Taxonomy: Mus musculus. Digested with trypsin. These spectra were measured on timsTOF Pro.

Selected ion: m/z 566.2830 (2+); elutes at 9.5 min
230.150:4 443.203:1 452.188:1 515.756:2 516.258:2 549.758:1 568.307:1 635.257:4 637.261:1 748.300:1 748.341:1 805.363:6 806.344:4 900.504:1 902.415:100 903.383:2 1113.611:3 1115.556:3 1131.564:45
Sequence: TKPGIC[Carbamidomethyl]ENGR
Conf.: secure, 99%
Elemental formula: C45H78N16O16S; Calculated monoisotopic mass: 1130.5502 Da; Matched intensity: 87%; Bond coverage: 5 of 9; Order not shown by the fragments: C6-R10
Fragment annotation:
230.150 4 b(2)+
443.203 1 ?
452.188 1 ?
515.756 2 y(9)++
516.258 2 ?
549.758 1 ?
568.307 1 ?
635.257 4 y(5)+
637.261 1 ?
748.300 1 ?
748.341 1 y(6)+
805.363 6 y(7)+
806.344 4 ?
900.504 1 ?
902.415 100 y(8)+
903.383 2 ?
1113.611 3 ?
1115.556 3 ?
1131.564 45 prec+